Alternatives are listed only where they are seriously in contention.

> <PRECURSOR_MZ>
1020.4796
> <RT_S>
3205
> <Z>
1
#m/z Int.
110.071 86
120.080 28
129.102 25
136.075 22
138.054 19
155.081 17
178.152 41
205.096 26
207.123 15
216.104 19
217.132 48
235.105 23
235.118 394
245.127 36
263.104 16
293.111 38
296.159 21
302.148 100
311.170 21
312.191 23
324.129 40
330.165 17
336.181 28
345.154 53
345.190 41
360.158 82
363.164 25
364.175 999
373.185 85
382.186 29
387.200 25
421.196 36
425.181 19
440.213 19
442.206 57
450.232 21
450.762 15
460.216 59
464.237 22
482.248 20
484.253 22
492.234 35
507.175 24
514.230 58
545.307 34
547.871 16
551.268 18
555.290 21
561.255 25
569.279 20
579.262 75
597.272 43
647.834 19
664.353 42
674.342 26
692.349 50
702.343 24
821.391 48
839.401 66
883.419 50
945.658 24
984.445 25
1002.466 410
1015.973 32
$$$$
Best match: HPFGASIEY
Posterior probability: 99%
Other candidates: none
Chemical formula: C48H65N11O14; Calculated monoisotopic mass: 1019.4712 Da; Precursor error: +1.1 ppm; Share of listed intensity explained: 44%; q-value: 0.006; Measured neutral mass: 1019.472 Da; Order taken from the database: G4-S6, I7-E8
Ion assignments:
| m/z | ion |
|---|---|
| 883.419 | y8 |
| 235.118 | b2 +HP |
| 382.186 | b3 +F |
| 597.272 | b6 +GAS |
| 839.401 | b8 +IE |
| 293.111 | y2-H2O |
| 421.196 | b4-H2O |
| 492.234 | b5-H2O |
| 579.262 | b6-H2O |
| 692.349 | b7-H2O |
| 821.391 | b8-H2O |
| 207.123 | a2 |
| 569.279 | a6 |
| 1002.466 | parent-H2O |
| 302.148 | int(PFG) |
| 330.165 | int(SIE) |
| 363.164 | int(FGAS) |
| 373.185 | int(PFGA) |
| 460.216 | int(PFGAS) |
| 110.071 | imm. H |
| 120.080 | imm. F |
| 136.075 | imm. Y |

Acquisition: Sample details: organism: Homo sapiens infected with Mycobacterium bovis BCG; strain: THP-1; material: macrophage-like cells (PMA-differentiated); treatment: infection with BCG-GFP; extract: HLA class I-bound peptides (W6/32 immunoprecipitation); fraction: pooled odd HPLC fractions. No protease was used to prepare these peptides. The peptides were measured on Orbitrap Fusion Lumos.